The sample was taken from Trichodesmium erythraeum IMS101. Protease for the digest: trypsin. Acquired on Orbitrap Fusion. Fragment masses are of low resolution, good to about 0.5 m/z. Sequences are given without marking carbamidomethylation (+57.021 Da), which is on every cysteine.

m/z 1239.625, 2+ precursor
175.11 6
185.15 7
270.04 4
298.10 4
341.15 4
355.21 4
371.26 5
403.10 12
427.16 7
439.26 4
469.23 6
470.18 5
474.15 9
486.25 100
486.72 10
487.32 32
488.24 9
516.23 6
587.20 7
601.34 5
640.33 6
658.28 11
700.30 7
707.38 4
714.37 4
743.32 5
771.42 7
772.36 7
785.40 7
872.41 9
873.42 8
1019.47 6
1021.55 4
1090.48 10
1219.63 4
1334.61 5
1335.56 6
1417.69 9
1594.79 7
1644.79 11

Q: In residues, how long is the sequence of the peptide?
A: 23 residues.

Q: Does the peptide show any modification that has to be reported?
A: Yes: oxidation on M11.

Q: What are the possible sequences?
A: ALATDADILLM(+15.99)DEAFSALDPLTR
P(correct): 99%

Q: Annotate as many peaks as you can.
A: y4 = 486.25, b7 = 658.28, y10 = 1090.48, y8 = 872.41, b2 = 185.15, y7 = 785.40, y14 = 1594.79, b8 = 771.42, b7-18 = 640.33, y9 = 1019.47, y1 = 175.11, y4-17 = 469.23, y5 = 601.34, a8 = 743.32, y3-18 = 371.26, y12 = 1334.61, y11 = 1219.63, y6 = 714.37

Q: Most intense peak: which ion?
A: For m/z 486.25, the assignment is y4: the last 4 residues (PLTR), charge 1+.

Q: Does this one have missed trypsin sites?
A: Count: 0.

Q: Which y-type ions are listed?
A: y1, y4, y5, y6, y7, y8, y9, y10, y11, y12 and y14.

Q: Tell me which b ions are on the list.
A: b2, b7 and b8.